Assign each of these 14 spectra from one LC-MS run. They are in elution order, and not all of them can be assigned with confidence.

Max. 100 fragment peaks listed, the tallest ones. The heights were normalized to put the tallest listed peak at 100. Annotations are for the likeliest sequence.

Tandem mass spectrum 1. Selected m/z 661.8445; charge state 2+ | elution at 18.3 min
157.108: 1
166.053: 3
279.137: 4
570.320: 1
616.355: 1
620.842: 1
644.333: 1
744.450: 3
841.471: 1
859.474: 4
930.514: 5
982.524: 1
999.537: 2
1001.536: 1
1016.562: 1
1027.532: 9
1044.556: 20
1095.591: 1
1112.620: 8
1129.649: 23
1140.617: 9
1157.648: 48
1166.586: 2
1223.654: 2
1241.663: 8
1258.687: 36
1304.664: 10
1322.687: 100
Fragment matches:
m/z 166.053: y1
m/z 279.137: y2
m/z 1166.586: y10
m/z 616.355: b5
m/z 744.450: b6
m/z 859.474: b7
m/z 930.514: b8
m/z 1044.556: b9
m/z 1157.648: b10
m/z 841.471: b7-H2O
m/z 1027.532: b9-NH3
m/z 1140.617: b10-NH3
m/z 570.320: b10-H2O++
m/z 1016.562: a9
m/z 1129.649: a10
m/z 1322.687: precursor
Likeliest peptide: RPAKYKDANIM(ox) [90%]
Backbone bonds with an ion: 7 of 10; Taxon: Homo sapiens

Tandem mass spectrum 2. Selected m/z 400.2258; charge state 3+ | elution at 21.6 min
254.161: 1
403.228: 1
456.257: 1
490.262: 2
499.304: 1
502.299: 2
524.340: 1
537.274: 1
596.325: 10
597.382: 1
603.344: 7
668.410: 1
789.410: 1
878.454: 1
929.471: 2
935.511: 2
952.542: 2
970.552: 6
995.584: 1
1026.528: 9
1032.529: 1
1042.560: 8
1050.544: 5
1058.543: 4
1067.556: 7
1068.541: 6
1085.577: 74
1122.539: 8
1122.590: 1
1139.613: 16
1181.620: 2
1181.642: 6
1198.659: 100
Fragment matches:
m/z 403.228: y3
m/z 502.299: y4
m/z 603.344: y5
m/z 789.410: y7
m/z 1042.560: y9
m/z 254.161: b2
m/z 596.325: b5
m/z 952.542: b8
m/z 1067.556: b9
m/z 935.511: b8-NH3
m/z 1050.544: b9-NH3
m/z 1198.659: precursor
Likeliest peptide: RPRADTVRDL [99%]
Backbone bonds with an ion: 8 of 9; Taxon: Homo sapiens

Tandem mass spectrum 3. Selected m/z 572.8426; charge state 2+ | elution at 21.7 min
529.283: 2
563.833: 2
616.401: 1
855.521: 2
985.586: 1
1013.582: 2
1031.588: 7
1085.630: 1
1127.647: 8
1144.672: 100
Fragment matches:
m/z 616.401: y6
m/z 529.283: b4
m/z 855.521: b7
m/z 1013.582: b9
m/z 985.586: a9
m/z 563.833: precursor-H2O++
m/z 1144.672: precursor
Likeliest peptide: RTRDVVKSAL [90%]
Backbone bonds with an ion: 3 of 9; Taxon: Homo sapiens

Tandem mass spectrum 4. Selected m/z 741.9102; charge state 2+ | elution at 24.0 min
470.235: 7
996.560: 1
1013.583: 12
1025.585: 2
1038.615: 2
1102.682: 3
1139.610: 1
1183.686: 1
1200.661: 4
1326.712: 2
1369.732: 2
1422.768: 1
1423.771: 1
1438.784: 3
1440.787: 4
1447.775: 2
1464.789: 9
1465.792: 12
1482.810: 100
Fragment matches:
m/z 1013.583: y10
m/z 1326.712: y13
m/z 470.235: b4
m/z 996.560: y10-NH3
m/z 1482.810: precursor
Likeliest peptide: RPTDPRRGAVSSAL [60%] / something else [40%]

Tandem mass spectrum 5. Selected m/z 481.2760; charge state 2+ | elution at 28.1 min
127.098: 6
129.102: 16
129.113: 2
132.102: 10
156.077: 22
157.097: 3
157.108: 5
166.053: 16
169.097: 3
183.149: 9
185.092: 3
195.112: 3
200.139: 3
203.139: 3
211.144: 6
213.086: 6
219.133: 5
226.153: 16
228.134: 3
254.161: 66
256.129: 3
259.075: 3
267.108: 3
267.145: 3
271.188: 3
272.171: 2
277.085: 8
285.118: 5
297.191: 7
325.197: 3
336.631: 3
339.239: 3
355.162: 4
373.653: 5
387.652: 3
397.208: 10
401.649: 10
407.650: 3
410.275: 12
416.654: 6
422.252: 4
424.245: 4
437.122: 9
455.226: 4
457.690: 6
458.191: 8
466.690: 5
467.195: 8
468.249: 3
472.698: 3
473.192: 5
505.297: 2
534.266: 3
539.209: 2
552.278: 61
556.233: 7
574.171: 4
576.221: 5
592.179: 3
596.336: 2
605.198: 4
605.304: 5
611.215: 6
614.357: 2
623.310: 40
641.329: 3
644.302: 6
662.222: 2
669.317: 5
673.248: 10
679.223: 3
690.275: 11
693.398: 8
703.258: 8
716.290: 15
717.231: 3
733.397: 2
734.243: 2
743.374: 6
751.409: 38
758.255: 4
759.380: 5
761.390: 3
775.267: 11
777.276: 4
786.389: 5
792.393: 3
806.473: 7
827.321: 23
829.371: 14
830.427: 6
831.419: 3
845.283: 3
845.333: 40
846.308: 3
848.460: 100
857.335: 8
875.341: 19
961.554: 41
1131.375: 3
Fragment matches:
m/z 156.077: y1
m/z 285.118: y2
m/z 455.226: y4
m/z 552.278: y5
m/z 623.310: y6
m/z 751.409: y7
m/z 848.460: y8
m/z 211.144: b2
m/z 339.239: b3
m/z 410.275: b4
m/z 806.473: b8
m/z 267.108: y2-H2O
m/z 534.266: y5-H2O
m/z 605.304: y6-H2O
m/z 733.397: y7-H2O
m/z 183.149: a2
m/z 297.191: internal PKA
m/z 397.208: internal PGLE
Likeliest peptide: LPKAPGLEH [99%]
Backbone bonds with an ion: 7 of 8; Taxon: Homo sapiens

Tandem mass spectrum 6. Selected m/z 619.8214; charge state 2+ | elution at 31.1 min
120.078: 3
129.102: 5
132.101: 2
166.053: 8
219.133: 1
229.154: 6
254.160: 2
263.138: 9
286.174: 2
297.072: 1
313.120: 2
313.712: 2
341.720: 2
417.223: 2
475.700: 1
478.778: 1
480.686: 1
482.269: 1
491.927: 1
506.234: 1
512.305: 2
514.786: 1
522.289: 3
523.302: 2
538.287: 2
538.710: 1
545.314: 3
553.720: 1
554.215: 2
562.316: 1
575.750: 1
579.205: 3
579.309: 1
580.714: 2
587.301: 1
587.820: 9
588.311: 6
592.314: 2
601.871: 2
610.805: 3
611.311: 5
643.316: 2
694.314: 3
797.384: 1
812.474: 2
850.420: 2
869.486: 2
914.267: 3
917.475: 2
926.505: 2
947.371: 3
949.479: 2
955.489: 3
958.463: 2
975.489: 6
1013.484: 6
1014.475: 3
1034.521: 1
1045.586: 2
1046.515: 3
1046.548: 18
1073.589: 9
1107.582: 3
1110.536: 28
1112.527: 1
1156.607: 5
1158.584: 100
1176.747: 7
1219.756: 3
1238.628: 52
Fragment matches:
m/z 166.053: y1
m/z 313.120: y2
m/z 694.314: y7
m/z 850.420: y8
m/z 1013.484: y9
m/z 1110.536: y10
m/z 545.314: b4
m/z 812.474: b7
m/z 869.486: b8
m/z 926.505: b9
m/z 1073.589: b10
m/z 949.479: y9-CH4SO
m/z 1045.586: a10
m/z 587.820: precursor-CH4SO++
m/z 610.805: precursor-H2O++
m/z 611.311: precursor-NH3++
m/z 1238.628: precursor
m/z 417.223: internal PYR
m/z 120.078: Imm-F
Likeliest peptide: KPYRPGIGGFM(ox) [99%]
Backbone bonds with an ion: 8 of 10

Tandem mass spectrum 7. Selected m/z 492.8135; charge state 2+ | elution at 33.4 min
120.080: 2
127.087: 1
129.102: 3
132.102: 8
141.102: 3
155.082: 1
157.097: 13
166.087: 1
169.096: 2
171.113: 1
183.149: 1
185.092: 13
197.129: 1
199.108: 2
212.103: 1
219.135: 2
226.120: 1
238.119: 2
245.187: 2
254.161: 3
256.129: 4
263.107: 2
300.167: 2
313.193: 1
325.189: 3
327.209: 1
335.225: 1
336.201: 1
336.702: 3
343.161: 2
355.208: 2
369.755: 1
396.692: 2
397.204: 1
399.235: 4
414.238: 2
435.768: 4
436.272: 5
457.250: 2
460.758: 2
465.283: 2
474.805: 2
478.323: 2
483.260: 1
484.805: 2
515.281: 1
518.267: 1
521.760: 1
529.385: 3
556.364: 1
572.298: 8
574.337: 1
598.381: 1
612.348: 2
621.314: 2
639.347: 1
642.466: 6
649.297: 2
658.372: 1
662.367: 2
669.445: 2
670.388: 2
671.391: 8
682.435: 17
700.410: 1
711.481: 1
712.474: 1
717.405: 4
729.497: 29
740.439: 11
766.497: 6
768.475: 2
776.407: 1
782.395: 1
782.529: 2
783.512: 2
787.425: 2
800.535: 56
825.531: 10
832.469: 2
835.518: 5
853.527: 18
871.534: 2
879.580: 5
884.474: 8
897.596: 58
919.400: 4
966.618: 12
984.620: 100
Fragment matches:
m/z 132.102: y1
m/z 245.187: y2
m/z 529.385: y4
m/z 642.466: y5
m/z 729.497: y6
m/z 800.535: y7
m/z 897.596: y8
m/z 185.092: b2
m/z 256.129: b3
m/z 343.161: b4
m/z 612.348: b6
m/z 740.439: b7
m/z 853.527: b8
m/z 711.481: y6-H2O
m/z 712.474: y6-NH3
m/z 782.529: y7-H2O
m/z 783.512: y7-NH3
m/z 879.580: y8-H2O
m/z 238.119: b3-H2O
m/z 835.518: b8-H2O
m/z 157.097: a2
m/z 825.531: a8
m/z 984.620: precursor
m/z 141.102: internal PA-CO
m/z 169.096: internal PA
Likeliest peptide: SPASLRKLL [99%]
Backbone bonds with an ion: 8 of 8; Taxon: Homo sapiens

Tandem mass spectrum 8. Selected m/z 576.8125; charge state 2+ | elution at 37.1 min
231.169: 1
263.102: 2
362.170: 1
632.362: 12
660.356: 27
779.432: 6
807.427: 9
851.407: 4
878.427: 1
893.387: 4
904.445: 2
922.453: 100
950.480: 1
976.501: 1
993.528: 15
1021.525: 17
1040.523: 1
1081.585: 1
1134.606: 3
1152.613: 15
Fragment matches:
m/z 231.169: y2
m/z 1081.585: y9
m/z 660.356: b6
m/z 807.427: b7
m/z 922.453: b8
m/z 1021.525: b9
m/z 904.445: b8-H2O
m/z 632.362: a6
m/z 779.432: a7
m/z 993.528: a9
m/z 1152.613: precursor
m/z 263.102: internal FD
m/z 362.170: internal FDV
Likeliest peptide: APRTPHFDVI [99%]
Backbone bonds with an ion: 5 of 9; Taxon: Homo sapiens

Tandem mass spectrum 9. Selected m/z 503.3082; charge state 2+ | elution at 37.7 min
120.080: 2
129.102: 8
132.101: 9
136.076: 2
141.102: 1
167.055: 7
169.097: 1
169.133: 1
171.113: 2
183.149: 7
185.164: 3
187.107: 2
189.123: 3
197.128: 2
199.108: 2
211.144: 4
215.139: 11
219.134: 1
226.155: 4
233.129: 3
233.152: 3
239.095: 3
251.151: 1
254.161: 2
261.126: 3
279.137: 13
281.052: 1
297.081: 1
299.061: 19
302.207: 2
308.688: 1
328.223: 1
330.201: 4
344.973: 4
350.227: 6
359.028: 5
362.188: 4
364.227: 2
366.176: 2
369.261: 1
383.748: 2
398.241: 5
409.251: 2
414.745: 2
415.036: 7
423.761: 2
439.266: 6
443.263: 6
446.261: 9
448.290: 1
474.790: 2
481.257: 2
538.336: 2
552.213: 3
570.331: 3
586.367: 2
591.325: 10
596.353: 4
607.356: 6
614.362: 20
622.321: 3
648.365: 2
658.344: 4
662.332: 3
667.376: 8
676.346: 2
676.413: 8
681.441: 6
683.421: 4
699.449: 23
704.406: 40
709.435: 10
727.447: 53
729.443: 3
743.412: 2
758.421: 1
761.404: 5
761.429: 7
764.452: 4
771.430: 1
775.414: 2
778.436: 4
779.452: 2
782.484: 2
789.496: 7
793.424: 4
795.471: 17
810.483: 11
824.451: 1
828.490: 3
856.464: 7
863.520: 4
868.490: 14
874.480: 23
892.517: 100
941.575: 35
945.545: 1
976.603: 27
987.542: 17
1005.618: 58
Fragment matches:
m/z 132.101: y1
m/z 189.123: y2
m/z 302.207: y3
m/z 439.266: y4
m/z 538.336: y5
m/z 667.376: y6
m/z 795.471: y7
m/z 398.241: y7++
m/z 892.517: y8
m/z 211.144: b2
m/z 704.406: b6
m/z 409.251: b7++
m/z 171.113: y2-H2O
m/z 778.436: y7-NH3
m/z 183.149: a2
m/z 676.413: a6
m/z 366.176: internal EVH
m/z 591.325: internal PKEVH
Likeliest peptide: LPKEVHIGL [99%]
Backbone bonds with an ion: 8 of 8; Taxon: Homo sapiens

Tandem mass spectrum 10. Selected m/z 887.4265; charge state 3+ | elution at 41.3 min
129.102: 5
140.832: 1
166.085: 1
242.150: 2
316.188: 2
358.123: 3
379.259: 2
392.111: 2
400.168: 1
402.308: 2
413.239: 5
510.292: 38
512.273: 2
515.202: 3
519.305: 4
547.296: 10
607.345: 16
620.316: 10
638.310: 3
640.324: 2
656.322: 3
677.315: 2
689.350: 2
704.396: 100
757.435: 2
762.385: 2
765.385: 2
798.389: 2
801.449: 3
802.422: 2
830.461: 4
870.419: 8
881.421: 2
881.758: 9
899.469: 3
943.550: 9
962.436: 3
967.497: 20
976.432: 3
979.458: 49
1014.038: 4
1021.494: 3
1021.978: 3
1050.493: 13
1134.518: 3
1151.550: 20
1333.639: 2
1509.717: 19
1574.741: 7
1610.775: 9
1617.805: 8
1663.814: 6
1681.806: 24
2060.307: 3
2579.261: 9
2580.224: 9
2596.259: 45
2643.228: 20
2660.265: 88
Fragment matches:
m/z 620.316: y5
m/z 979.458: y8
m/z 1050.493: y9
m/z 1151.550: y10
m/z 640.324: y11++
m/z 899.469: y15++
m/z 1014.038: y17++
m/z 358.123: b3
m/z 976.432: b8
m/z 1509.717: b12
m/z 1610.775: b13
m/z 1681.806: b14
m/z 962.436: y8-NH3
m/z 1134.518: y10-NH3
m/z 1617.805: b14-CH4SO
m/z 1663.814: b14-H2O
m/z 881.421: precursor-H2O+++
m/z 881.758: precursor-NH3+++
m/z 2660.265: precursor
m/z 392.111: internal EDM(ox)
Likeliest peptide: (ac)-AEDM(ox)ETKIKNYKTAPFDSRFPN [90%]
Backbone bonds with an ion: 9 of 21; Taxon: Homo sapiens

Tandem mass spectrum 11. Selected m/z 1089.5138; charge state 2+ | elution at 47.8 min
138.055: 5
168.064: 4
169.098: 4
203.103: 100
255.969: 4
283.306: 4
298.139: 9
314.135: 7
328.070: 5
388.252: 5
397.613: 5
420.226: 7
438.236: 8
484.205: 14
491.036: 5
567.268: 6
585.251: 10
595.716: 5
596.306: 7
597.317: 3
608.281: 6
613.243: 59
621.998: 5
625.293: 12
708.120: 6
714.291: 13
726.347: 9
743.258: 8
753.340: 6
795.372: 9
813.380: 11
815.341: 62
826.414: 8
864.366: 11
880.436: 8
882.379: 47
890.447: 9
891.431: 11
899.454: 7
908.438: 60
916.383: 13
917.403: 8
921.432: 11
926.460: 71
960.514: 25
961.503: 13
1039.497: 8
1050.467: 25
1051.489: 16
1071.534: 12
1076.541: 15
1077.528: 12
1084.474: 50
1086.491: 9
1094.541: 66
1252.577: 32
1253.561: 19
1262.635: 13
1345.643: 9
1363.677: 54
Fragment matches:
m/z 203.103: y2
m/z 815.341: y8
m/z 916.383: y9
m/z 1084.474: y11
m/z 1252.577: y13
m/z 625.293: b6
m/z 726.347: b7
m/z 813.380: b8
m/z 926.460: b9
m/z 1094.541: b11
m/z 1262.635: b13
m/z 1363.677: b14
m/z 314.135: y3-H2O
m/z 795.372: b8-H2O
m/z 908.438: b9-H2O
m/z 1076.541: b11-H2O
m/z 1077.528: b11-NH3
m/z 169.098: internal PA
m/z 298.139: internal PAE
m/z 438.236: internal PAPAT
m/z 484.205: internal PAEGE
m/z 613.243: internal PAEGEE
Likeliest peptide: TPNPNTTSLPAPATPAEGEEPS [90%]
Backbone bonds with an ion: 8 of 21; Taxon: Homo sapiens

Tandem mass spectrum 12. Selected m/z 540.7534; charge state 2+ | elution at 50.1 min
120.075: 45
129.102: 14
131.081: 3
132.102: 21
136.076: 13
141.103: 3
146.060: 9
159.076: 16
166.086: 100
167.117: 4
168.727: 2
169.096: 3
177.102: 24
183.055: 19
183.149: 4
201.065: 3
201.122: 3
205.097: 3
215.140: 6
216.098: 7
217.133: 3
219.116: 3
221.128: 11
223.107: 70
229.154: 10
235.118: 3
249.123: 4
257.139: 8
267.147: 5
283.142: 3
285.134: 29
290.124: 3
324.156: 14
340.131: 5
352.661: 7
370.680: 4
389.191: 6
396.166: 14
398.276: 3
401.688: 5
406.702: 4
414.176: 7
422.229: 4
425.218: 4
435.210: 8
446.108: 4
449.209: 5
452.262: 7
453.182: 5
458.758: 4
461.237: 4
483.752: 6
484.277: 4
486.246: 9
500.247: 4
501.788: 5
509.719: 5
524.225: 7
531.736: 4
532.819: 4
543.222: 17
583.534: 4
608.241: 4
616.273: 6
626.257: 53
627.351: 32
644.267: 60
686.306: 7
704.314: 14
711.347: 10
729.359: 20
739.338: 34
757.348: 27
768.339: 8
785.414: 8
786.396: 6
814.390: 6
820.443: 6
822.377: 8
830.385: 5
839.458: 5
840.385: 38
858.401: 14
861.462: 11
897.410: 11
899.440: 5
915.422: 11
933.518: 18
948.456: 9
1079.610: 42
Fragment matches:
m/z 166.086: y1
m/z 223.107: y2
m/z 324.156: y3
m/z 285.134: b2
m/z 414.176: b3
m/z 543.222: b4
m/z 644.267: b5
m/z 757.348: b6
m/z 858.401: b7
m/z 915.422: b8
m/z 205.097: y2-H2O
m/z 396.166: b3-H2O
m/z 626.257: b5-H2O
m/z 739.338: b6-H2O
m/z 840.385: b7-H2O
m/z 897.410: b8-H2O
m/z 449.209: b8-H2O++
m/z 257.139: a2
m/z 616.273: a5
m/z 729.359: a6
m/z 131.081: internal TG-CO
m/z 159.076: internal TG
m/z 215.140: internal TL
Likeliest peptide: HFEETLTGF [99%]
Backbone bonds with an ion: 7 of 8; Taxon: Homo sapiens

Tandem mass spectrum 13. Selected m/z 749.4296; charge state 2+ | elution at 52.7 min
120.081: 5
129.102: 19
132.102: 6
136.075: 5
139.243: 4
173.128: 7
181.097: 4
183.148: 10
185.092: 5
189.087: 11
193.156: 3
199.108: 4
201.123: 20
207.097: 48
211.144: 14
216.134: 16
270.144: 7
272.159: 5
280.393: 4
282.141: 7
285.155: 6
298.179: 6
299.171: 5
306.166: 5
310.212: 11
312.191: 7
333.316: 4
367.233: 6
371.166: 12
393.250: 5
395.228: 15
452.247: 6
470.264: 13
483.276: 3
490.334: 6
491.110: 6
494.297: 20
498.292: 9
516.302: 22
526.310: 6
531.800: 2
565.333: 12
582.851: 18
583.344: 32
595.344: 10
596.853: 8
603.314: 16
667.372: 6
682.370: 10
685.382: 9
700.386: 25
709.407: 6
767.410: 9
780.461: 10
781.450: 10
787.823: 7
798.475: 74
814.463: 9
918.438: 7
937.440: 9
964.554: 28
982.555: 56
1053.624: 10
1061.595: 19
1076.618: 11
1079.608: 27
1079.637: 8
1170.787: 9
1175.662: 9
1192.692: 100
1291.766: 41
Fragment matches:
m/z 207.097: y2
m/z 306.166: y3
m/z 516.302: y5
m/z 700.386: y7
m/z 216.134: b2
m/z 685.382: b7
m/z 798.475: b8
m/z 982.555: b10
m/z 1079.608: b11
m/z 1192.692: b12
m/z 596.853: b12++
m/z 1291.766: b13
m/z 189.087: y2-H2O
m/z 498.292: y5-H2O
m/z 682.370: y7-H2O
m/z 199.108: b2-NH3
m/z 667.372: b7-H2O
m/z 780.461: b8-H2O
m/z 781.450: b8-NH3
m/z 964.554: b10-H2O
m/z 1061.595: b11-H2O
m/z 531.800: b11-NH3++
m/z 1175.662: b12-NH3
m/z 173.128: internal LS-CO
m/z 183.148: internal LP-CO
m/z 185.092: internal PS
m/z 201.123: internal LS
m/z 211.144: internal LP
m/z 272.159: internal LSA
m/z 310.212: internal PLV
m/z 312.191: internal PTL
m/z 395.228: internal LPSP
m/z 494.297: internal PSPLV
m/z 583.344: internal PTLSAL
m/z 595.344: internal PSPLVT
Likeliest peptide: SKPTLSALPSPLVTS [98%]
Backbone bonds with an ion: 7 of 14; Taxon: Homo sapiens

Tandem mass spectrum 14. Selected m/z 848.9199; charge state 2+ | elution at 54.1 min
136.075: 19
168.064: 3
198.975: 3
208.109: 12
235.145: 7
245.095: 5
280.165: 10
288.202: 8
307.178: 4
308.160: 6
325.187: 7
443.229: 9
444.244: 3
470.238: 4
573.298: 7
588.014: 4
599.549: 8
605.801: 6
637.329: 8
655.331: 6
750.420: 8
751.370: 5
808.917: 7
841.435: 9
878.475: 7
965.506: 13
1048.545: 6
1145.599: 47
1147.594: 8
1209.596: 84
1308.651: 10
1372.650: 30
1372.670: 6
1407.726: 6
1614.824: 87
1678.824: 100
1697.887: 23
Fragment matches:
m/z 288.202: y2
m/z 637.329: y5
m/z 750.420: y6
m/z 878.475: y7
m/z 965.506: y8
m/z 1209.596: y10
m/z 1372.650: y11
m/z 325.187: b3
m/z 1048.545: y9-CH4SO
m/z 1145.599: y10-CH4SO
m/z 1308.651: y11-CH4SO
m/z 1407.726: y12-CH4SO
m/z 208.109: b2-H2O
m/z 307.178: b3-H2O
m/z 308.160: b3-NH3
m/z 470.238: b4-H2O
m/z 136.075: Imm-Y
Likeliest peptide: QPVYPM(ox)SQLSFDRI [99%]
Backbone bonds with an ion: 7 of 13; Taxon: Homo sapiens

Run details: The biological source of the sample is Homo sapiens. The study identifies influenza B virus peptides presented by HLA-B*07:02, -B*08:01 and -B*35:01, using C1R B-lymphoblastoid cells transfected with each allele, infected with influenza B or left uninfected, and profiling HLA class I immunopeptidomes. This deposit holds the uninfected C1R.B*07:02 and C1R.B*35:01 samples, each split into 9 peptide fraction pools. Conditions of this sample: strain: C1R.B*07:02; material: B-lymphoblastoid cells; genotype: transfected with HLA-B*07:02; treatment: uninfected; extract: HLA class I peptides immunopurified with W6/32 antibody; fraction: pool 1. A protease was not used on the sample before the peptides were measured. Data acquired on Q Exactive.